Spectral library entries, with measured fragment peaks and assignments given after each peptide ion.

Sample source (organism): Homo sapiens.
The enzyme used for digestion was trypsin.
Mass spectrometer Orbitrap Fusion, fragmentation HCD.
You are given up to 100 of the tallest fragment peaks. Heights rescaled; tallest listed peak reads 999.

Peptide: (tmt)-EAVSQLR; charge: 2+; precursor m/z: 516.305
[141.673]=42
[156.112]=116
[158.092]=298 <y(1)-NH3>
[175.118]=976 <y(1)>
[186.152]=44
[188.158]=59
[197.128]=80
[207.064]=45
[216.097]=136 <int(SQ)>
[226.251]=129
[226.282]=251
[230.170]=292 <whole tag>
[271.175]=196 <y(2)-NH3>
[288.201]=93 <y(2)>
[308.684]=39
[331.216]=186 <a(1)>
[359.211]=308 <b(1)>
[382.207]=50
[402.256]=97 <a(2)>
[416.262]=61 <y(3)>
[430.249]=437 <b(2)>
[451.230]=60
[486.265]=78 <y(4)-NH3>
[501.320]=77 <a(3)>
[503.289]=109 <y(4)>
[507.297]=67 <p-H2O 2+>
[529.316]=540 <b(3)>
[598.338]=170 <b(4)-H2O>
[615.361]=46
[616.345]=423 <b(4)>
[633.374]=162
[673.397]=451 <y(6)>
[716.411]=127 <a(5)>
[726.399]=145 <b(5)-H2O>
[744.408]=461 <b(5)>
[802.440]=181
[812.471]=44
[857.474]=164
[858.466]=95
[859.464]=154
[873.473]=463
[874.480]=466
[876.486]=754
[877.484]=999
[905.504]=52
Match confidence: very high